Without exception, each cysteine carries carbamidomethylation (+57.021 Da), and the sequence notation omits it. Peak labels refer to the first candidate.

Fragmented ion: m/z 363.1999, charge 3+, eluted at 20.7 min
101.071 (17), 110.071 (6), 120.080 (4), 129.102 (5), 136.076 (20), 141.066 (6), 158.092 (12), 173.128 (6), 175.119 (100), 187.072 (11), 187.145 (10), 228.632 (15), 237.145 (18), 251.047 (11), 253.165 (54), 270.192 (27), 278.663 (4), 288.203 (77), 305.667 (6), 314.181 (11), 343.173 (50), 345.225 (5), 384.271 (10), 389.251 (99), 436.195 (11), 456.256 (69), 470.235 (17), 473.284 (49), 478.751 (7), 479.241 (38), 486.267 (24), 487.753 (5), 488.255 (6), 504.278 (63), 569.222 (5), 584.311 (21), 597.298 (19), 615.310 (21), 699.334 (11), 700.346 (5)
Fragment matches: 175.12 y1 +R; 288.20 y2 +I; 389.25 y3 +T; 504.28 y4 +D; 487.75 y8^2; 270.19 b2 +IR; 456.26 b4 +AD; 228.63 b4^2; 584.31 b5 +Q; 158.09 y1-NH3; 486.27 y4-H2O; 615.31 y5-NH3; 478.75 y8-H2O^2; 479.24 y8-NH3^2; 253.17 b2-NH3; 187.07 internal AD; 343.17 internal RAD; 101.07 immonium Q
Matches:
- IRADQDTIR (confidence 99%)
PTMs: none | Molecular formula: C44H78N16O16 | Precursor mass error: -0.3 ppm | Explained intensity: 74% | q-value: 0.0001 | From protein: Neuronal pentraxin receptor (NPTXR, H9FS44) | Position in protein: 144-152 | Organism: Macaca mulatta | Neutral mass: 1086.578 Da

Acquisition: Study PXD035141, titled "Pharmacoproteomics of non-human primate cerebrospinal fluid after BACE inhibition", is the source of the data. Species sampled: Macaca mulatta. Experimental condition: material: cerebrospinal fluid. Cleavage enzyme: trypsin. The instrument was Q Exactive, and the fragmentation method was HCD.